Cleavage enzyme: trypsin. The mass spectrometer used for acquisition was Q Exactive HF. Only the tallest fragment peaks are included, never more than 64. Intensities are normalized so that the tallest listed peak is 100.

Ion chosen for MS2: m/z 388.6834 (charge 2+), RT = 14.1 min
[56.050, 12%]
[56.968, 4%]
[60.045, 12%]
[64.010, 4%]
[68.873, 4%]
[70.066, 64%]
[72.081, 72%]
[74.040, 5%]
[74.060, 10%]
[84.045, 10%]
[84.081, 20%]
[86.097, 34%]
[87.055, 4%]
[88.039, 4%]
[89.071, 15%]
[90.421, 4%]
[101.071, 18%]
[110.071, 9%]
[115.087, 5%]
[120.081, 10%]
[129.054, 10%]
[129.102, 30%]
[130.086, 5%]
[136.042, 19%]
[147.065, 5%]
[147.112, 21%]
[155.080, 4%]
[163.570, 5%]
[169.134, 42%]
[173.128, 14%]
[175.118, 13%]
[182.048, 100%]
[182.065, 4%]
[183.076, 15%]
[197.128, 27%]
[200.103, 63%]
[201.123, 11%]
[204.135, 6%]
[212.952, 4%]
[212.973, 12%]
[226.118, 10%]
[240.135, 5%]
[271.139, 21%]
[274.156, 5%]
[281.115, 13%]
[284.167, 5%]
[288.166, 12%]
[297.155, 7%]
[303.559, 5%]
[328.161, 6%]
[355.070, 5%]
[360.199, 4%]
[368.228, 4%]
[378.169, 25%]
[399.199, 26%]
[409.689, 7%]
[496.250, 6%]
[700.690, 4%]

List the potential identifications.
AQAQPVM(diox) [strong]

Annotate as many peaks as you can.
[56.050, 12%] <n/a>
[56.968, 4%] <n/a>
[60.045, 12%] <n/a>
[64.010, 4%] <n/a>
[68.873, 4%] <n/a>
[70.066, 64%] <Imm-P>
[72.081, 72%] <Imm-V>
[74.040, 5%] <n/a>
[74.060, 10%] <n/a>
[84.045, 10%] <Imm-Q-NH3>
[84.081, 20%] <n/a>
[86.097, 34%] <n/a>
[87.055, 4%] <n/a>
[88.039, 4%] <n/a>
[89.071, 15%] <n/a>
[90.421, 4%] <n/a>
[101.071, 18%] <Imm-Q>
[110.071, 9%] <n/a>
[115.087, 5%] <n/a>
[120.081, 10%] <n/a>
[129.054, 10%] <n/a>
[129.102, 30%] <n/a>
[130.086, 5%] <n/a>
[136.042, 19%] <n/a>
[147.065, 5%] <n/a>
[147.112, 21%] <n/a>
[155.080, 4%] <n/a>
[163.570, 5%] <n/a>
[169.134, 42%] <PV-CO internal>
[173.128, 14%] <n/a>
[175.118, 13%] <n/a>
[182.048, 100%] <y1>
[182.065, 4%] <n/a>
[183.076, 15%] <b2-NH3>
[197.128, 27%] <PV internal>
[200.103, 63%] <b2>
[201.123, 11%] <n/a>
[204.135, 6%] <n/a>
[212.952, 4%] <n/a>
[212.973, 12%] <n/a>
[226.118, 10%] <QP internal>
[240.135, 5%] <n/a>
[271.139, 21%] <b3>
[274.156, 5%] <n/a>
[281.115, 13%] <y2>
[284.167, 5%] <n/a>
[288.166, 12%] <n/a>
[297.155, 7%] <AQP internal>
[303.559, 5%] <n/a>
[328.161, 6%] <QAQ internal>
[355.070, 5%] <n/a>
[360.199, 4%] <n/a>
[368.228, 4%] <n/a>
[378.169, 25%] <y3>
[399.199, 26%] <b4>
[409.689, 7%] <n/a>
[496.250, 6%] <b5>
[700.690, 4%] <n/a>

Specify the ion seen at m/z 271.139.
The ion at m/z 271.139 is b3, corresponding to the first 3 residues (AQA), charge 1+.

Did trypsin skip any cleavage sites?
None were missed.